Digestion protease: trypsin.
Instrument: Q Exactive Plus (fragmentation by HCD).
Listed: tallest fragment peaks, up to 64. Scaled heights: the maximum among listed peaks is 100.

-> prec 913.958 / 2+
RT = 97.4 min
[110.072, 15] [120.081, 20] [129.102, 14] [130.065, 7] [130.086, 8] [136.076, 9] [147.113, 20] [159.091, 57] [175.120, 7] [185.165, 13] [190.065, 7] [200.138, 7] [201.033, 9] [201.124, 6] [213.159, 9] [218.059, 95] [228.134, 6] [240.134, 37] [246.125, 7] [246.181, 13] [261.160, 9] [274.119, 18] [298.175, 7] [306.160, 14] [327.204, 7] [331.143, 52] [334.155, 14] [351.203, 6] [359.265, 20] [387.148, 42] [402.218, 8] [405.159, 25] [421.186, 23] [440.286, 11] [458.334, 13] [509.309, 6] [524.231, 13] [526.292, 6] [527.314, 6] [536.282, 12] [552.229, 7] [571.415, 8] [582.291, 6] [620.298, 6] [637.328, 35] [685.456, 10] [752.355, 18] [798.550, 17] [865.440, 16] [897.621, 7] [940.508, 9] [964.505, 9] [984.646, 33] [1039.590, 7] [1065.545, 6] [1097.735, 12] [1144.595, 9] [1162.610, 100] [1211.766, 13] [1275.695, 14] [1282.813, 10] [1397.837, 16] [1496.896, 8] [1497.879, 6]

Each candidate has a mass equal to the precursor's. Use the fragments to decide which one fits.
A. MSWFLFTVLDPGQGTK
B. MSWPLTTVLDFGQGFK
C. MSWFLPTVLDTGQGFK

Answer: C, MSWFLPTVLDTGQGFK. Matched b and y ions stand at 5 for A, 4 for B and 12 for C.

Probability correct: 0.99
Peak identities:
1162.610 → y11
159.091 → Imm-W
387.148 → b3-18
637.328 → y6
405.159 → b3
421.186 → int. SWF
147.113 → y1
120.081 → Imm-F
752.355 → y7
865.440 → y8
1275.695 → y12
129.102 → y1-18
524.231 → a4
536.282 → y5
964.505 → y9
1144.595 → y11-18
130.086 → y1-17
552.229 → b4
298.175 → int. PTV
351.203 → y3
620.298 → y6-17
1065.545 → y10
Apparently also in the isolation window: GC[Carbamidomethyl]IVDANLSVLNLVIVK, 2+, precursor 914.03. Ions: b2 218.059, y2 246.181, b3 331.143, y3 359.265, y4 458.334, y5 571.415, y6 685.456, y9 984.646, y10 1097.735, y11 1211.766, y12 1282.813, y13 1397.837, y14 1496.896